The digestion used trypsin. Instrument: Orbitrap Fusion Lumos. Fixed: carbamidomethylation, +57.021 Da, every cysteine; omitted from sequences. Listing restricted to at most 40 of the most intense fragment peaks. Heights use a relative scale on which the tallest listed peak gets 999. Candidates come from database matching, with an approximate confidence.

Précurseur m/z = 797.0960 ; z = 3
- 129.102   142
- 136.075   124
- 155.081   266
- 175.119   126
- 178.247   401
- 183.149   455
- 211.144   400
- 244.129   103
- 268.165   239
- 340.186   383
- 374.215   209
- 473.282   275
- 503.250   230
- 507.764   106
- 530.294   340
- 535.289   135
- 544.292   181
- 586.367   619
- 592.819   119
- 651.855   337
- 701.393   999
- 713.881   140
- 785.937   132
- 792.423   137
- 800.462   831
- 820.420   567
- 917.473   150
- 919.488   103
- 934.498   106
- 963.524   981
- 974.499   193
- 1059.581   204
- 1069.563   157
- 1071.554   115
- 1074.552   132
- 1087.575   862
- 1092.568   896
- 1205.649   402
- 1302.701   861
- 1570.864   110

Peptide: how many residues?
Number of residues: 21.

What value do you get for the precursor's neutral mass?
That works out to 2388.266 Da: (m/z − 1.00728) × 3.

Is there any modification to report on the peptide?
No, there is none to report.

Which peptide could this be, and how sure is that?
{"KDYKDGIPGLPLEYVDIVAQR": 0.99}

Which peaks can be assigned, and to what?
y1 +R at 175.119; y3 +AQ at 374.215; y4 +V at 473.282; y5 +I at 586.367; y6 +D at 701.393; y7 +V at 800.462; y8 +Y at 963.524; y9 +E at 1092.568; y10 +L at 1205.649; y11 +P at 1302.701; y11++ at 651.855; b2 +KD at 244.129; b4 +YK at 535.289; b7 +DGI at 820.420; b8 +P at 917.473; b9 +G at 974.499; b10 +L at 1087.575; b10++ at 544.292; b11++ +P at 592.819; b13++ +LE at 713.881; y9-H2O at 1074.552; y17-NH3++ at 919.488; b10-H2O at 1069.563; a7 at 792.423; a10 at 1059.581; int. PG at 155.081; int. IP-CO at 183.149; int. IP at 211.144; int. GIP at 268.165; int. PLE at 340.186; int. PLEY at 503.250; Imm-Y at 136.075

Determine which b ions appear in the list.
b2, b4, b7, b8, b9, b10, b11 and b13.

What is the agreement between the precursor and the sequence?
Theory gives m/z 797.0969; the error is then -1.1 ppm.